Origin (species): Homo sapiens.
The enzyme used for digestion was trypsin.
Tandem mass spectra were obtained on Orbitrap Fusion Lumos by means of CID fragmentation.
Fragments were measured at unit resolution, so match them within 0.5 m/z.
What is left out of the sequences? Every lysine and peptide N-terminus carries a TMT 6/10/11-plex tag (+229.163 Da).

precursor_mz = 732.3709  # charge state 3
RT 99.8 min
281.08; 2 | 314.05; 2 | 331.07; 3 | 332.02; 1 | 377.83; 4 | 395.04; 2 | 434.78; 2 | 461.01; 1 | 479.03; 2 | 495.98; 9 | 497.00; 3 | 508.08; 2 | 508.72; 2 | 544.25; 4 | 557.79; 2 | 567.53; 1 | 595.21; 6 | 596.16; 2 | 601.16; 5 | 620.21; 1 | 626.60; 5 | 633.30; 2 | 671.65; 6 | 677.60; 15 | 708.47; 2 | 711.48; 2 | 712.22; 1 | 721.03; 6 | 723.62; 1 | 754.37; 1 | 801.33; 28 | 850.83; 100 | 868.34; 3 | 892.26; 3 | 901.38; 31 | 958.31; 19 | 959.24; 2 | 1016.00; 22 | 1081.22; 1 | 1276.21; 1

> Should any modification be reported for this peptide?
Modifications to report: none.

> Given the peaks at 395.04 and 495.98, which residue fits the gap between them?
The interval measures 100.94 and matches threonine (T), residue mass 101.05.

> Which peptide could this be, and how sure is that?
SINPLGGFVHYGEVTNDF [secure, 99%]

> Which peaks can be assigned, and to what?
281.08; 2 [y2] | 314.05; 2 [?] | 331.07; 3 [?] | 332.02; 1 [?] | 377.83; 4 [b5^2] | 395.04; 2 [y3] | 434.78; 2 [?] | 461.01; 1 [?] | 479.03; 2 [y4-NH3] | 495.98; 9 [y4] | 497.00; 3 [y4 M+1] | 508.08; 2 [?] | 508.72; 2 [?] | 544.25; 4 [b3] | 557.79; 2 [?] | 567.53; 1 [?] | 595.21; 6 [y5] | 596.16; 2 [y5 M+1] | 601.16; 5 [?] | 620.21; 1 [?] | 626.60; 5 [b10^2] | 633.30; 2 [?] | 671.65; 6 [?] | 677.60; 15 [?] | 708.47; 2 [?] | 711.48; 2 [?] | 712.22; 1 [?] | 721.03; 6 [?] | 723.62; 1 [?] | 754.37; 1 [b5] | 801.33; 28 [b13^2] | 850.83; 100 [b14^2] | 868.34; 3 [b7] | 892.26; 3 [?] | 901.38; 31 [b15^2] | 958.31; 19 [b16^2] | 959.24; 2 [?] | 1016.00; 22 [b17^2] | 1081.22; 1 [?] | 1276.21; 1 [?]

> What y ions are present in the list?
y2, y3, y4 and y5.

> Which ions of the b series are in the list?
b3, b5, b7, b10, b13, b14, b15, b16 and b17.

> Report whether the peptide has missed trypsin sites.
The peptide contains none.

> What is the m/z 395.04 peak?
m/z 395.04 is due to y3, that is, the last 3 residues (NDF), charge 1+.